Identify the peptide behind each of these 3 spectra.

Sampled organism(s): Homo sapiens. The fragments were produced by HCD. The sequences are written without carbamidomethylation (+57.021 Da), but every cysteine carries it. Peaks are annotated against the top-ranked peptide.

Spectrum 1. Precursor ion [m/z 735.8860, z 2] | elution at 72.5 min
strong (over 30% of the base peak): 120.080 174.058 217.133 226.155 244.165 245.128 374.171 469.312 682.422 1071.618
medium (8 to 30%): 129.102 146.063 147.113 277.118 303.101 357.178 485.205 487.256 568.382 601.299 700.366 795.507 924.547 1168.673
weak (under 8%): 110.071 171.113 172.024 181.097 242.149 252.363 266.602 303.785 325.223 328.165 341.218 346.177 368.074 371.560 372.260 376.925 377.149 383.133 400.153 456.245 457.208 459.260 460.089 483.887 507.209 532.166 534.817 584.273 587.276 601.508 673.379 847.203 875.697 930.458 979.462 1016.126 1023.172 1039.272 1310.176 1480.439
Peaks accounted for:
  147.11 y1
  244.17 y2
  372.26 y3
  469.31 y4
  568.38 y5
  682.42 y6
  795.51 y7
  924.55 y8
  1071.62 y9
  1168.67 y10
  174.06 b1
  303.10 b2
  400.15 b3
  129.10 y1-H2O
  226.16 y2-H2O
  146.06 a1
  217.13 int(PF-CO)
  245.13 int(PF)
  277.12 int(FE)
  325.22 int(VPK)
  357.18 int(EIN)
  374.17 int(EPF)
  456.25 int(EINV)
  487.26 int(PFEI)
  601.30 int(PFEIN)
  700.37 int(PFEINV)
  120.08 imm F
Possible peptides:
- (ac)-MEPFEINVPKPK (0.99)
Calculated mass: 1469.7588 Da
Precursor neutral mass: 1469.757 Da

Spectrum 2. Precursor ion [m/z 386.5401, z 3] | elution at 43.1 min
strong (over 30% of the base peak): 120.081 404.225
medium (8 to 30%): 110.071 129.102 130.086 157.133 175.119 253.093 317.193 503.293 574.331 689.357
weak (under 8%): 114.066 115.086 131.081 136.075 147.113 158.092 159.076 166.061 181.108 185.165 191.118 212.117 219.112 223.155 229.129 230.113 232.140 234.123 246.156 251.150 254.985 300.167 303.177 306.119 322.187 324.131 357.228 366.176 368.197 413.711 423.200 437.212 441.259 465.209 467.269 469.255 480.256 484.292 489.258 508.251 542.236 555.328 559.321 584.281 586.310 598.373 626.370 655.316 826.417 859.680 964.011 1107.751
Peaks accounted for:
  175.12 y1
  246.16 y2
  317.19 y3
  404.23 y4
  503.29 y5
  574.33 y6
  689.36 y7
  826.42 y8
  413.71 y8^2
  219.11 b2
  469.26 b4
  584.28 b5
  655.32 b6
  158.09 y1-NH3
  229.13 y2-NH3
  300.17 y3-NH3
  191.12 a2
  441.26 a4
  131.08 int(SA-CO)
  159.08 int(SA)
  223.16 int(IH-CO)
  230.11 int(SAA)
  251.15 int(IH)
  253.09 int(HD)
  322.19 int(AIH)
  324.13 int(HDA)
  366.18 int(IHD)
  423.20 int(HDAV)
  437.21 int(AIHD)
  110.07 imm H
  120.08 imm F
Possible peptides:
- FAIHDAVSAAR (0.99)
Calculated mass: 1156.5989 Da
Precursor neutral mass: 1156.598 Da

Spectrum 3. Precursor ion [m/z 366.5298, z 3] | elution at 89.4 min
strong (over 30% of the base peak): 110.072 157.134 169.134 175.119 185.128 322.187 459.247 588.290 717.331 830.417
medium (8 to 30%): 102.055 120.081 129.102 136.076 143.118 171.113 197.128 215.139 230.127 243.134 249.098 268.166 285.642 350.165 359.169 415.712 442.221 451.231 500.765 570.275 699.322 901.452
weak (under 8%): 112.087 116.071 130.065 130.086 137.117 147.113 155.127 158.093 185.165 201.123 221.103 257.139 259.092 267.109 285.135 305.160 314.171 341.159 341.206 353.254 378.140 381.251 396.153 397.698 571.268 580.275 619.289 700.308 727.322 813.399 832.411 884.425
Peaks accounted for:
  175.12 y1
  322.19 y2
  459.25 y3
  230.13 y3^2
  588.29 y4
  717.33 y5
  359.17 y5^2
  830.42 y6
  415.71 y6^2
  901.45 y7
  451.23 y7^2
  500.77 y8^2
  197.13 b2
  268.17 b3
  381.25 b4
  158.09 y1-NH3
  305.16 y2-NH3
  442.22 y3-NH3
  570.28 y4-H2O
  571.27 y4-NH3
  285.64 y4-H2O^2
  699.32 y5-H2O
  700.31 y5-NH3
  350.17 y5-H2O^2
  884.43 y7-NH3
  169.13 a2
  353.25 a4
  143.12 int(VA-CO)
  157.13 int(AL-CO)
  171.11 int(VA)
  185.13 int(AL)
  215.14 int(LE-CO)
  243.13 int(LE)
  249.10 int(EH-H2O)
  257.14 int(HF-CO)
  259.09 int(EE)
  267.11 int(EH)
  285.14 int(HF)
  314.17 int(ALE)
  378.14 int(EEH-H2O)
  396.15 int(EEH)
  102.06 imm E
  110.07 imm H
  112.09 imm R-NH3
  120.08 imm F
Possible peptides:
- PVALEEHFR (0.99)
Calculated mass: 1096.5665 Da
Precursor neutral mass: 1096.568 Da